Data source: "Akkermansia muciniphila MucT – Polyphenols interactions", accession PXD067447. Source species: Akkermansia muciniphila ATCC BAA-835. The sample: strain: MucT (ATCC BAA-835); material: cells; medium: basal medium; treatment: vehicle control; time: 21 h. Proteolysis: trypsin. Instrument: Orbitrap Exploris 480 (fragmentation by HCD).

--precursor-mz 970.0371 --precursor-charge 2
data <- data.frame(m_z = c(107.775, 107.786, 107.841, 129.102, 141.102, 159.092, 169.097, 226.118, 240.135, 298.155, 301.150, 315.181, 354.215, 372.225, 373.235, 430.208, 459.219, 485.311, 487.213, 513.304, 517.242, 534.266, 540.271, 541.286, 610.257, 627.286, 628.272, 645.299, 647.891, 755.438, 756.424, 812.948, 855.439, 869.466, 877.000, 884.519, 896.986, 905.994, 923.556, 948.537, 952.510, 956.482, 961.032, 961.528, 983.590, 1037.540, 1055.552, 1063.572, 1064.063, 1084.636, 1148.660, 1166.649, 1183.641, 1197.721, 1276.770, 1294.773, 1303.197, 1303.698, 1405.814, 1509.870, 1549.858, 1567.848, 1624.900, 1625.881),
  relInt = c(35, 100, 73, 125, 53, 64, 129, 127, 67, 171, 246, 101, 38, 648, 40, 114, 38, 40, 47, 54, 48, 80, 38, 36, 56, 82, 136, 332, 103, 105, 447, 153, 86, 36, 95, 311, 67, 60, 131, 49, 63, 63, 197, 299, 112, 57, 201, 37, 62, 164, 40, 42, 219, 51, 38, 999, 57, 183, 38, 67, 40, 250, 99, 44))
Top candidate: WKDSQPLTVKPSSLPQK (99%)
Modifications: none
Chemical formula: C88H143N23O26
Monoisotopic mass: 1938.0575 Da
Precursor mass error: +1.1 ppm
Backbone bonds with an ion: 13 of 16
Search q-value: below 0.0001
Source protein: Beta-hexosaminidase Amuc_2136 (Amuc_2136, B2UPR7)
Measured neutral mass: 1938.060 Da
Peak labels: y1-H2O at 129.102 | immonium W at 159.092 | int QP at 226.118 | b2-NH3 at 298.155 | b2 at 315.181 | y3-H2O at 354.215 | y3 at 372.225 | b3 at 430.208 | int KDSQ at 459.219 | y4 at 485.311 | b4 at 517.242 | b5-H2O at 627.286 | b5-NH3 at 628.272 | b5 at 645.299 | y12^2 at 647.891 | y14^2 at 755.438 | y7 at 756.424 | y15^2 at 812.948 | b7 at 855.439 | y16^2 at 877.000 | y8 at 884.519 | b16^2 at 896.986 | b8 at 956.482 | precursor-H2O^2 at 961.032 | precursor-NH3^2 at 961.528 | y9 at 983.590 | b9-H2O at 1037.540 | b9 at 1055.552 | y10 at 1084.636 | b10 at 1183.641 | y11 at 1197.721 | y12-H2O at 1276.770 | y12 at 1294.773 | y13-NH3 at 1405.814 | y14 at 1509.870 | b14 at 1567.848 | y15 at 1624.900